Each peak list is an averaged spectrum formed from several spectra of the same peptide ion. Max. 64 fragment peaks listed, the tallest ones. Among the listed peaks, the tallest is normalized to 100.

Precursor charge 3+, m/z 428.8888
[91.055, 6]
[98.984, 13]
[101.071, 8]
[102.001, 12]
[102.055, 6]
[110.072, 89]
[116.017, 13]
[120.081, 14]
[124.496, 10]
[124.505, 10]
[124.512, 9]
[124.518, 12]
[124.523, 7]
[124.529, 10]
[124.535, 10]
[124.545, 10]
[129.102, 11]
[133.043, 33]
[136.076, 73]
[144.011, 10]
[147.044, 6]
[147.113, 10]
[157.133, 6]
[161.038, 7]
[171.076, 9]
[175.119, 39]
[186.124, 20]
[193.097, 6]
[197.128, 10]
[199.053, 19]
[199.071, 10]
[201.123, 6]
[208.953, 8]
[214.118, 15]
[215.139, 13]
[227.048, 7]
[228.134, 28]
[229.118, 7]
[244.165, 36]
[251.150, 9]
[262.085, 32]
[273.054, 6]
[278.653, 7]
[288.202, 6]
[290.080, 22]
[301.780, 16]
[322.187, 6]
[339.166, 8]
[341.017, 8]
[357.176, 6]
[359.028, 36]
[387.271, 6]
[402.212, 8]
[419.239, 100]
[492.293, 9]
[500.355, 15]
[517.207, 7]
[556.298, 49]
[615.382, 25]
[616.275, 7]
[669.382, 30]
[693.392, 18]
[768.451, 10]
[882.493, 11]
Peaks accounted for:
419.239,y3
110.072,H immonium
556.298,y4
175.119,y1
133.043,a1
262.085,a2
669.382,y5
228.134,internal-IN
290.080,b2
186.124,internal-NV-CO
214.118,internal-NV
120.081,F immonium
882.493,y7
768.451,y6
251.150,internal-LH
402.212,y3-NH3
339.166,internal-EIN-H2O
278.653,y4++
517.207,b4
616.275,b5
357.176,internal-EIN
322.187,y2
102.055,E immonium
What it could be:
#1 C(cam)EINVLHPFR: 0.99
Calculated monoisotopic mass: 1283.6445 Da; Bond coverage: 8 of 9; Protein: Probable protein adenylyltransferase Fic (fic, P20605); Protein's organism: Escherichia coli; Order not shown by the fragments: C1-E2

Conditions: Origin (species): Escherichia coli. For these spectra the fragmentation method was HCD.